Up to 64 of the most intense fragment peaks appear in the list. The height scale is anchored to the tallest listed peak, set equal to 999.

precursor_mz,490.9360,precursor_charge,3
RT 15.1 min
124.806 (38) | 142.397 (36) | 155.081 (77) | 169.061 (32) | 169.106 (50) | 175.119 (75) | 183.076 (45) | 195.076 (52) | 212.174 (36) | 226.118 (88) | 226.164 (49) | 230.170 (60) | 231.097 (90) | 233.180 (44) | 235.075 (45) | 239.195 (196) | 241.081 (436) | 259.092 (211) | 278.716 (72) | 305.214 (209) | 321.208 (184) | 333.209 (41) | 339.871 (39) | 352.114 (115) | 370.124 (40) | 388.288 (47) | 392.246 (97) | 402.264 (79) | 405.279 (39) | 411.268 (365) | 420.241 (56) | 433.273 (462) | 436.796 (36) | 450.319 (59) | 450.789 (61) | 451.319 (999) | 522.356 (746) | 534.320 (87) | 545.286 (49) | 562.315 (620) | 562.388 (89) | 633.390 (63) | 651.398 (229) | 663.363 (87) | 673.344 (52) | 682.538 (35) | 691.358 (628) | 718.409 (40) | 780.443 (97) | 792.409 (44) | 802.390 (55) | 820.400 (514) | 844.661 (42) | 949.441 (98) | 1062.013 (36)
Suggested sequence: [TMTpro]-QEEEEAK[TMTpro] (0.98)
Mods: a TMTpro tag on the N-terminus and a TMTpro tag on K7
Elemental formula: C50[13C]14H105N11[15N]4O23
Precursor mass error: +0.2 ppm
Intensity explained: 71%
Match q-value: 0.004
Order not shown by the fragments: none
Peak assignments:
y1 451.319
y2 522.356
b3 691.358
b2 562.315
b4 820.400
b1 433.273
int. EE-H2O 241.081
y3 651.398
int. EE 259.092
tag ion 305.214
b5 949.441
y4 780.443
int. EE-CO 231.097
a2 534.320
a3 663.363
y3-H2O 633.390
b4-H2O 802.390
b3-H2O 673.344
y1²⁺ 226.164
b2-NH3 545.286
a4 792.409
a1 405.279

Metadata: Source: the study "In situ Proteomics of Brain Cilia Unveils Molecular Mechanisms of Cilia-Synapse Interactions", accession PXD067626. Species of origin: Mus musculus. Sample details: extract: streptavidin-enriched biotinylated proteins; fraction: fraction 1. The protease used was trypsin. Fragmentation = HCD.